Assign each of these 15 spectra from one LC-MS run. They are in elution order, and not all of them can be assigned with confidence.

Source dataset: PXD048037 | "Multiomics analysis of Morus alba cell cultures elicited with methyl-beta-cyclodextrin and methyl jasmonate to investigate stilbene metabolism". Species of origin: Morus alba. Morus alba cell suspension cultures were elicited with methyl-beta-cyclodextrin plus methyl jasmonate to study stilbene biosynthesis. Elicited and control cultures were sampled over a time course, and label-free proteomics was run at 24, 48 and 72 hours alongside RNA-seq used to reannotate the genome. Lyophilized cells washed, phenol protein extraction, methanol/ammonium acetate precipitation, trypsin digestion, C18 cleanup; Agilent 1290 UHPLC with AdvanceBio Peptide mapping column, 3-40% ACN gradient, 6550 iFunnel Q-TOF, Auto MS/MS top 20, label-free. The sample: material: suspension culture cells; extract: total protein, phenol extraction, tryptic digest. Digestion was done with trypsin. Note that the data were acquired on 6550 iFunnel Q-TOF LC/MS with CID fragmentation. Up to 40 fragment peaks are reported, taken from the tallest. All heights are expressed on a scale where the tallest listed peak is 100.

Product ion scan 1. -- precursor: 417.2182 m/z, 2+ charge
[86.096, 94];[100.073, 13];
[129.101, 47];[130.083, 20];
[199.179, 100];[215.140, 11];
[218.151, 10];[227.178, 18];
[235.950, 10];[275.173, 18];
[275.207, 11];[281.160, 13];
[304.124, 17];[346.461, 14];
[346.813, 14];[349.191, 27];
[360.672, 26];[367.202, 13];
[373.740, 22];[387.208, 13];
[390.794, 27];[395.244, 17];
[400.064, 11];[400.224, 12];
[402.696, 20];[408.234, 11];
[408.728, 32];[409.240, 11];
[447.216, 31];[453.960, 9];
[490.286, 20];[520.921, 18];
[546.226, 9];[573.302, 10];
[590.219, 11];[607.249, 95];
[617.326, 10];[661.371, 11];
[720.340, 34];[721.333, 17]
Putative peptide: IIC(cam)GDGAK (high, 85%)
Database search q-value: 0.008; Neutral mass: 832.422 Da; Order not shown by the fragments: G4-D5, A7-K8
Annotated peaks:
| m/z | ion |
|---|---|
| 86.10 | immonium L/I |
| 129.10 | y1-H2O |
| 199.18 | a2 |
| 218.15 | y2 |
| 227.18 | b2 |
| 275.17 | y3 |
| 304.12 | y6^2+ |
| 360.67 | y7^2+ |
| 387.21 | b3 |
| 447.22 | y5 |
| 590.22 | y6-NH3 |
| 607.25 | y6 |
| 720.34 | y7 |

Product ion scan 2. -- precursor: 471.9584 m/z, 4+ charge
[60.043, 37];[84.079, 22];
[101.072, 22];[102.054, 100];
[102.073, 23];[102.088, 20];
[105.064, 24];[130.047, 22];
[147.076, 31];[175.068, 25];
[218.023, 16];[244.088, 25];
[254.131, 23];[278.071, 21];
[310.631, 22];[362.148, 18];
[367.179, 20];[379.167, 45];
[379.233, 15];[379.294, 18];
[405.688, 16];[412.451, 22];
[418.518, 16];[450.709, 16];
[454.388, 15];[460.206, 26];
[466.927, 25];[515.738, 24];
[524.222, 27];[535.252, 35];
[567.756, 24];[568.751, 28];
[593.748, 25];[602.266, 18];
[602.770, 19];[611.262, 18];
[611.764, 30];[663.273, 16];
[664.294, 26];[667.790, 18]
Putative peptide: KNEYESSQGEHGSGYGR (high, 90%)
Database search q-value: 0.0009; Neutral mass: 1883.804 Da; Order not shown by the fragments: K1-E3, S7-Q8, G9-E10, H11-R17
Annotated peaks:
| m/z | ion |
|---|---|
| 101.07 | immonium Q |
| 102.05 | immonium E |
| 367.18 | y7^2+ |
| 379.17 | y14^4+ |
| 460.21 | y9^2+ |
| 535.25 | b4 |
| 567.76 | y11^2+ |
| 602.27 | y12-H2O^2+ |
| 602.77 | y12-H2O^2+ 13C |
| 611.26 | y12^2+ |
| 664.29 | b5 |

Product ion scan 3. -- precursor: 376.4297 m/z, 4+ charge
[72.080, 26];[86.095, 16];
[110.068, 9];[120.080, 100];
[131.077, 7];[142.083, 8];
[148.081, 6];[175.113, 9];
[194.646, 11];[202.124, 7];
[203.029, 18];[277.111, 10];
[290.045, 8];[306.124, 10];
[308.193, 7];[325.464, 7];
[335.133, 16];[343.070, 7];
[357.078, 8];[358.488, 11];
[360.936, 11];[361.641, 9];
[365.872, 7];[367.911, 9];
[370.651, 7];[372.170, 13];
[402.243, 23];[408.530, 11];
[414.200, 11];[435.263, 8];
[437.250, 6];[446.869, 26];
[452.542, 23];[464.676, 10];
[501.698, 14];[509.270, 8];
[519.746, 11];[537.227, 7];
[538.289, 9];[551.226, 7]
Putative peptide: FDEHDRDSVNLR (high, 90%)
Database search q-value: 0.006; Neutral mass: 1501.690 Da; Order not shown by the fragments: E3-V9, N10-R12
Annotated peaks:
| m/z | ion |
|---|---|
| 72.08 | immonium V |
| 86.10 | immonium L/I |
| 110.07 | immonium H |
| 120.08 | immonium F |
| 372.17 | precursor-NH3^4+ |
| 402.24 | y3 |
| 414.20 | y10^3+ |
| 452.54 | y11^3+ |
| 551.23 | b9^2+ |

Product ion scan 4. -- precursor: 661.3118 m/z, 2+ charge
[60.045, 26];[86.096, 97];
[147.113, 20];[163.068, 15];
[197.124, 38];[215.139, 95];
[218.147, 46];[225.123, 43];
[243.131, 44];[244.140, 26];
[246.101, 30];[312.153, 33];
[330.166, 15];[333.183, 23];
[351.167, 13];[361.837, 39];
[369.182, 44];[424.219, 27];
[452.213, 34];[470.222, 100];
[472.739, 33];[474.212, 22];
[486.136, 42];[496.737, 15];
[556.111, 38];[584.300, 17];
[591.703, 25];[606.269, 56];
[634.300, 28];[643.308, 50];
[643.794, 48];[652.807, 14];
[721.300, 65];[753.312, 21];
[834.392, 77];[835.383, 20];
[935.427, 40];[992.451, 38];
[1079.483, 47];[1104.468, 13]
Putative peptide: ELSGTLDSDADAK (very high, 99%)
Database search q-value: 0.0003; Neutral mass: 1320.609 Da; Order not shown by the fragments: E1-L2, S8-A10
Annotated peaks:
| m/z | ion |
|---|---|
| 60.05 | immonium S |
| 86.10 | immonium L/I |
| 147.11 | y1 |
| 215.14 | a2 |
| 218.15 | y2 |
| 225.12 | b2-H2O |
| 243.13 | b2 |
| 312.15 | b3-H2O |
| 330.17 | b3 |
| 333.18 | y3 |
| 369.18 | b4-H2O |
| 470.22 | b5-H2O |
| 496.74 | y10^2+ |
| 606.27 | y6 |
| 652.81 | precursor-NH3^2+ |
| 721.30 | y7 |
| 834.39 | y8 |
| 935.43 | y9 |
| 992.45 | y10 |
| 1079.48 | y11 |
| 1104.47 | b11 |

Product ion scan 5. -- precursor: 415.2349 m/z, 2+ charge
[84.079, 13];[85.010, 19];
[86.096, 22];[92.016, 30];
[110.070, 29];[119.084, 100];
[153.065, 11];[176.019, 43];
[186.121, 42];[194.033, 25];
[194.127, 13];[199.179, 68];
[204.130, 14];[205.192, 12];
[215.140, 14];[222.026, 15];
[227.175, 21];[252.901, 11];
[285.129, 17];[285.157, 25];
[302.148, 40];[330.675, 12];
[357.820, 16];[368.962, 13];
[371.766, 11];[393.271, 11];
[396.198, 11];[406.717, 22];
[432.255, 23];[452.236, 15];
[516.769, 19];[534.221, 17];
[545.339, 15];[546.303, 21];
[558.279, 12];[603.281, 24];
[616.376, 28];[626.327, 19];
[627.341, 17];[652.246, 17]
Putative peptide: LIHFDGK (low, 55%)
Neutral mass: 828.455 Da
Annotated peaks:
| m/z | ion |
|---|---|
| 86.10 | immonium L/I |
| 110.07 | immonium H |
| 199.18 | a2 |
| 204.13 | y2 |
| 227.18 | b2 |
| 302.15 | y5^2+ |
| 406.72 | precursor-NH3^2+ |
| 603.28 | y5 |
| 626.33 | b5 |

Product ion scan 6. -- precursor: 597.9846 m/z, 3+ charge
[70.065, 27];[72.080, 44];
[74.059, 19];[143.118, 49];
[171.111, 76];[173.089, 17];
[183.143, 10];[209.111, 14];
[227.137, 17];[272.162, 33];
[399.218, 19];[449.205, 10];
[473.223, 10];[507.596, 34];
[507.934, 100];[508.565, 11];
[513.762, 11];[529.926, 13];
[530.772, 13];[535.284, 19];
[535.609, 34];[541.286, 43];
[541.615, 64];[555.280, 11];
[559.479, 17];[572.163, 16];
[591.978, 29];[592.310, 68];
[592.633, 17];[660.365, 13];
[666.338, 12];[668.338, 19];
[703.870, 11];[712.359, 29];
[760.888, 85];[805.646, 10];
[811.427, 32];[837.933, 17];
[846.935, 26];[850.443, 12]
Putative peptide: VATPAQAQEVHDELRK (high, 90%)
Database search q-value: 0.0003; Neutral mass: 1790.932 Da; Order not shown by the fragments: A5-V10, D12-R15
Annotated peaks:
| m/z | ion |
|---|---|
| 70.07 | immonium P |
| 72.08 | immonium V |
| 74.06 | y1^2+ |
| 143.12 | a2 |
| 171.11 | b2 |
| 272.16 | b3 |
| 399.22 | y6^2+ |
| 507.60 | y13^3+ |
| 591.98 | precursor-H2O^3+ |
| 592.31 | precursor-NH3^3+ |
| 660.37 | y5 |
| 668.34 | y11-NH3^2+ |
| 712.36 | y12^2+ |
| 760.89 | y13^2+ |
| 811.43 | y14^2+ |
| 837.93 | y15-H2O^2+ |
| 846.94 | y15^2+ |

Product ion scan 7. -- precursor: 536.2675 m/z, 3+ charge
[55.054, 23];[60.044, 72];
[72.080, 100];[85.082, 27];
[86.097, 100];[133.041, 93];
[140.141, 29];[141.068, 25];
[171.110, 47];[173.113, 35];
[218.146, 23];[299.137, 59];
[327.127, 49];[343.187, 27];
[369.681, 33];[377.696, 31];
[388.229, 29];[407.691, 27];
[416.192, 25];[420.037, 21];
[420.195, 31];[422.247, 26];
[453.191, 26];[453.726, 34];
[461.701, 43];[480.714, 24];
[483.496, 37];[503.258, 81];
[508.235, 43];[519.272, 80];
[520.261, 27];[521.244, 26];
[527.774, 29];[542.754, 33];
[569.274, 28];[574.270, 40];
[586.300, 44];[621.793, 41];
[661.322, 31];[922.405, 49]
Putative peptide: IGAMNVVC(cam)TSADAAAR (high, 90%)
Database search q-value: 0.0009; Neutral mass: 1605.781 Da; Order not shown by the fragments: I1-G2, A3-V6, C8-T9, S10-A11, A13-R16
Annotated peaks:
| m/z | ion |
|---|---|
| 60.04 | immonium S |
| 72.08 | immonium V |
| 86.10 | immonium L/I |
| 171.11 | b2 |
| 388.23 | y4 |
| 416.19 | int. AMNV |
| 453.19 | y9-NH3^2+ |
| 461.70 | y9^2+ |
| 503.26 | y5 |
| 569.27 | b6-NH3 |
| 586.30 | b6 |
| 661.32 | y7 |
| 922.41 | y9 |

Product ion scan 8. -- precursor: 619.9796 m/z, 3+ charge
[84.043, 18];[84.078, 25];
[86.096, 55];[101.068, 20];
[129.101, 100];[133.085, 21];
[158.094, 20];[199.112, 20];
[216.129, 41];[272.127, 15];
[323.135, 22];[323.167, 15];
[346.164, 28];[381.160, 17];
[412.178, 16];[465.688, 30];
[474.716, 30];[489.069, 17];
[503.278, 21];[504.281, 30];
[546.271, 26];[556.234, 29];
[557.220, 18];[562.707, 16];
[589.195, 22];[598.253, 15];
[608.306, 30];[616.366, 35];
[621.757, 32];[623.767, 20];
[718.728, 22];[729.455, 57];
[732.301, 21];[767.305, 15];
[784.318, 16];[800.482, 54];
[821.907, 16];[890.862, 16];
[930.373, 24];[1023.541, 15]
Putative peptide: SKDPNDGSEQALLNELK (high, 90%)
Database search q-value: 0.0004; Neutral mass: 1856.917 Da; Order not shown by the fragments: S1-K2, D3-E9, N14-K17
Annotated peaks:
| m/z | ion |
|---|---|
| 84.04 | immonium E-H2O |
| 86.10 | immonium L/I |
| 129.10 | y1-H2O |
| 199.11 | b2-NH3 |
| 465.69 | b9^2+ |
| 503.28 | y4 |
| 556.23 | b11-H2O^2+ |
| 616.37 | y5 |
| 729.46 | y6 |
| 784.32 | b8-NH3 |
| 800.48 | y7 |
| 821.91 | y15^2+ |
| 930.37 | b9 |

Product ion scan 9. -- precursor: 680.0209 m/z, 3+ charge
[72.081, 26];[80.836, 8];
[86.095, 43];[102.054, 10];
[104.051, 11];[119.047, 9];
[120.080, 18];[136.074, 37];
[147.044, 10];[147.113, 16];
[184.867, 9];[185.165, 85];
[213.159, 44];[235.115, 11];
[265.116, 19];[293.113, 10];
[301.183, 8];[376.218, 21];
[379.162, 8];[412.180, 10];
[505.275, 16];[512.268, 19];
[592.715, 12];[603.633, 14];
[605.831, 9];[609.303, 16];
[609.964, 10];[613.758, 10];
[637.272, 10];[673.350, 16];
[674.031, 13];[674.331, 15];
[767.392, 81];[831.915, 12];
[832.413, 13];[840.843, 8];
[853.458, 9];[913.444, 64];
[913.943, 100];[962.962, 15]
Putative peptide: LVYEPEQGEKTEIEVFK (high, 90%)
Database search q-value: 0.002; Neutral mass: 2037.041 Da; Order not shown by the fragments: P5-F16
Annotated peaks:
| m/z | ion |
|---|---|
| 72.08 | immonium V |
| 86.10 | immonium L/I |
| 102.05 | immonium E |
| 120.08 | immonium F |
| 136.07 | immonium Y |
| 147.11 | y1 |
| 185.17 | a2 |
| 213.16 | b2 |
| 265.12 | int. YE-CO |
| 293.11 | int. YE |
| 376.22 | b3 |
| 412.18 | int. PEQG |
| 505.28 | b4 |
| 609.30 | y15^3+ |
| 674.33 | precursor-NH3^3+ |
| 767.39 | y13^2+ |
| 831.92 | y14^2+ |
| 832.41 | y14^2+ 13C |
| 913.44 | y15^2+ |
| 913.94 | y15^2+ 13C |
| 962.96 | y16^2+ |

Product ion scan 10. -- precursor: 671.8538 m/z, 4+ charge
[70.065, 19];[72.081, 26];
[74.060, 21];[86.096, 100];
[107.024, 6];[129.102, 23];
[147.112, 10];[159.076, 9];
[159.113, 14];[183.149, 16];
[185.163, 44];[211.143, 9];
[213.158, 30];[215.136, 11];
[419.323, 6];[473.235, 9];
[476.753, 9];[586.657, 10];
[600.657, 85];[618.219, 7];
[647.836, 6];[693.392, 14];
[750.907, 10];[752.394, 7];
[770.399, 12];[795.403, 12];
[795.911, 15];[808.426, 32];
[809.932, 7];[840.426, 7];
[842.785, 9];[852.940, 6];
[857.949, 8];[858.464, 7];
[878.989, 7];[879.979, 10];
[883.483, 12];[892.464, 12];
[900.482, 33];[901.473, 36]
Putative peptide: TGGEKPVTISVDDGIRPNTTLSDLAK (high, 90%)
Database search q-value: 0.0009; Neutral mass: 2683.386 Da; Order not shown by the fragments: T1-G2, G3-K5, P6-T8, G14-A25
Annotated peaks:
| m/z | ion |
|---|---|
| 70.07 | immonium P |
| 72.08 | immonium V |
| 74.06 | y1^2+ |
| 86.10 | immonium L/I |
| 129.10 | y1-H2O |
| 147.11 | y1 |
| 159.08 | b2 |
| 473.24 | b5 |
| 476.75 | b10-H2O^2+ |
| 693.39 | y13^2+ |
| 750.91 | y14^2+ |
| 752.39 | b8-H2O |
| 770.40 | b8 |
| 808.43 | y15^2+ |
| 842.79 | y24^3+ |
| 852.94 | b17-H2O^2+ |
| 857.95 | y16^2+ |
| 883.48 | b9 |
| 892.46 | y17-H2O^2+ |
| 901.47 | y17^2+ |

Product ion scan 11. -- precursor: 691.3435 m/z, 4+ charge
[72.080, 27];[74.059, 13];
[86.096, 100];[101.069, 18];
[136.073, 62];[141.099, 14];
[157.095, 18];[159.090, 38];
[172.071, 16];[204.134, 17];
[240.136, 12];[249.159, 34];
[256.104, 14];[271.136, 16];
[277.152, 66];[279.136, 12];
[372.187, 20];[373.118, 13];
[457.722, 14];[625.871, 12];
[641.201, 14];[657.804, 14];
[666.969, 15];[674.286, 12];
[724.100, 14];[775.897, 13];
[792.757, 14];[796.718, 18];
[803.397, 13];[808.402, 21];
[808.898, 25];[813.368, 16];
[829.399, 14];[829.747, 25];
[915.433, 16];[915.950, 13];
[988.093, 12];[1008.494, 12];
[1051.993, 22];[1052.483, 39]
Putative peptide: IYVGNLSWDVDNGRLEQVFSEHGK (high, 90%)
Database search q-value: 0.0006; Neutral mass: 2761.345 Da; Order not shown by the fragments: I1-Y2, V3-L6, S7-W8, D9-V10, D11-Q17, V18-F19, S20-H22
Annotated peaks:
| m/z | ion |
|---|---|
| 72.08 | immonium V |
| 74.06 | y1^2+ |
| 86.10 | immonium L/I |
| 101.07 | immonium Q |
| 136.07 | immonium Y |
| 157.10 | int. VG |
| 159.09 | immonium W |
| 172.07 | int. GN |
| 204.13 | y2 |
| 249.16 | a2 |
| 271.14 | int. VGN |
| 277.15 | b2 |
| 279.14 | y5^2+ |
| 372.19 | int. GNLS |
| 457.72 | y8-NH3^2+ |
| 803.40 | y7 |
| 808.40 | y14^2+ |
| 808.90 | y14^2+ 13C |
| 829.40 | y22^3+ |
| 915.43 | y16^2+ |
| 1051.99 | y18^2+ |

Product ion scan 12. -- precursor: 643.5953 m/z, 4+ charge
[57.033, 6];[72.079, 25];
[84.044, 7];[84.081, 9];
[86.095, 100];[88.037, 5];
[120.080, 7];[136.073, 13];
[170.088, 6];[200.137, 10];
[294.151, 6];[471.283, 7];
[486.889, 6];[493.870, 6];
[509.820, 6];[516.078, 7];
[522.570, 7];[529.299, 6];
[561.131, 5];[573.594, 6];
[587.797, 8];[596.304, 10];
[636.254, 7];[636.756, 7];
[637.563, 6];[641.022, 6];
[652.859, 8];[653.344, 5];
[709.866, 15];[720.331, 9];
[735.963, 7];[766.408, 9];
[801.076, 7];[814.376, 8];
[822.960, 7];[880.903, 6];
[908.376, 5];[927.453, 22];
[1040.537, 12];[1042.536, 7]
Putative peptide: VFLHSDDLLLNLQEMNLETAKK (high, 90%)
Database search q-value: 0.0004; Neutral mass: 2570.352 Da; Order not shown by the fragments: V1-D7, N11-L12, Q13-K22
Annotated peaks:
| m/z | ion |
|---|---|
| 72.08 | immonium V |
| 84.04 | immonium E-H2O |
| 84.08 | immonium K-NH3 |
| 86.10 | immonium L/I |
| 120.08 | immonium F |
| 200.14 | int. AK |
| 596.30 | y10^2+ |
| 709.87 | y12^2+ |
| 766.41 | y13^2+ |
| 814.38 | b7 |
| 927.45 | b8 |
| 1040.54 | b9 |

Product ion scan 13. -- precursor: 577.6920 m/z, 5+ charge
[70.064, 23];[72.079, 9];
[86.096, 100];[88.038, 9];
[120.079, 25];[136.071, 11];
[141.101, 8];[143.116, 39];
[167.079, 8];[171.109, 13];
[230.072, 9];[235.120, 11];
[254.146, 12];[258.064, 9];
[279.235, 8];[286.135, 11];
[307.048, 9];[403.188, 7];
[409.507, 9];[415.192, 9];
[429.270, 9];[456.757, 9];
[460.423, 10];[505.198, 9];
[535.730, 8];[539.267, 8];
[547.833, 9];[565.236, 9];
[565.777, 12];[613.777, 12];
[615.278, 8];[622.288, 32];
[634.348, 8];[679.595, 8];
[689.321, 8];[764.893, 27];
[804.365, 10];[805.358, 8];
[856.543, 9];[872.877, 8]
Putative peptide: GLDIPHVAHVINFDLPNDIDDYVHR (low, 60%)
Neutral mass: 2883.424 Da
Annotated peaks:
| m/z | ion |
|---|---|
| 70.06 | immonium P |
| 72.08 | immonium V |
| 86.10 | immonium L/I |
| 88.04 | immonium D |
| 120.08 | immonium F |
| 143.12 | a2 |
| 171.11 | b2 |
| 286.14 | b3 |
| 415.19 | y10^3+ |
| 565.24 | y9-NH3^2+ |
| 613.78 | y10-NH3^2+ |
| 622.29 | y10^2+ |
| 689.32 | y5 |
| 764.89 | b14^2+ |
| 804.37 | y6 |

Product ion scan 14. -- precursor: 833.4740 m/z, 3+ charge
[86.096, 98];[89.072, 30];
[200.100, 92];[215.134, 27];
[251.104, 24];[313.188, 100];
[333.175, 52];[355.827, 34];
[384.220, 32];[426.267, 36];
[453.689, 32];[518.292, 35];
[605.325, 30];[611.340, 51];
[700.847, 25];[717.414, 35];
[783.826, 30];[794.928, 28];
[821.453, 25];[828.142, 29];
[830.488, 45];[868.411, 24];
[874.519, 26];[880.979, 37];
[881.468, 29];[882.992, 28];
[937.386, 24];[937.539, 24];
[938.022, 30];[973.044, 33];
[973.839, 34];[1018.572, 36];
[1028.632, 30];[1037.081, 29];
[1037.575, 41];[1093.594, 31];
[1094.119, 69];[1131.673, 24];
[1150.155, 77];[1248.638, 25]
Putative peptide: AQLLQALSDGKLELSTLLSALGEK (high, 90%)
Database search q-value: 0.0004; Neutral mass: 2497.400 Da; Order not shown by the fragments: A1-Q2, S8-E13, S15-T16, L18-L21, G22-K24
Annotated peaks:
| m/z | ion |
|---|---|
| 86.10 | immonium L/I |
| 200.10 | b2 |
| 313.19 | b3 |
| 333.18 | y3 |
| 426.27 | b4 |
| 611.34 | b12-NH3^2+ |
| 717.41 | y7 |
| 830.49 | y8 |
| 880.98 | y17^2+ |
| 882.99 | b17-NH3^2+ |
| 937.54 | y18^2+ |
| 973.04 | y19^2+ |
| 1018.57 | y10 |
| 1037.08 | y20^2+ |
| 1037.58 | y20^2+ 13C |
| 1131.67 | y11 |
| 1150.16 | y22^2+ |

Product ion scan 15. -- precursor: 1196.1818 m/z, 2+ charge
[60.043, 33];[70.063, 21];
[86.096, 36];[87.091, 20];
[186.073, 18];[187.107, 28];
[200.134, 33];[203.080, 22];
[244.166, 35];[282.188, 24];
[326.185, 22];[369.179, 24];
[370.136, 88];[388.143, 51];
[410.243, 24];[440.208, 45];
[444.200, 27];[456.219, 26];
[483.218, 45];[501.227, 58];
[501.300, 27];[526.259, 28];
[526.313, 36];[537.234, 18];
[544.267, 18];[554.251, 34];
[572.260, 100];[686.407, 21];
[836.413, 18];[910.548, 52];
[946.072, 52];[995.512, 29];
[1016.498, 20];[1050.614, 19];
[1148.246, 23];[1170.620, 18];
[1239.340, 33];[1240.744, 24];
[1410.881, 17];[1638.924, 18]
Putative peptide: DANSIAPAIQGIDALIILTSAVPK (high, 90%)
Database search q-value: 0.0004; Neutral mass: 2390.349 Da; Order not shown by the fragments: D1-S4, P7-Q10, G11-I12, D13-T19, S20-V22, P23-K24
Annotated peaks:
| m/z | ion |
|---|---|
| 60.04 | immonium S |
| 70.06 | immonium P |
| 86.10 | immonium L/I |
| 244.17 | y2 |
| 370.14 | b4-H2O |
| 388.14 | b4 |
| 483.22 | b5-H2O |
| 501.23 | b5 |
| 501.30 | y5 |
| 544.27 | a6 |
| 554.25 | b6-H2O |
| 572.26 | b6 |
| 836.41 | b9-NH3 |
| 910.55 | y18^2+ |
| 946.07 | y19^2+ |
| 1240.74 | y12 |
| 1410.88 | y14 |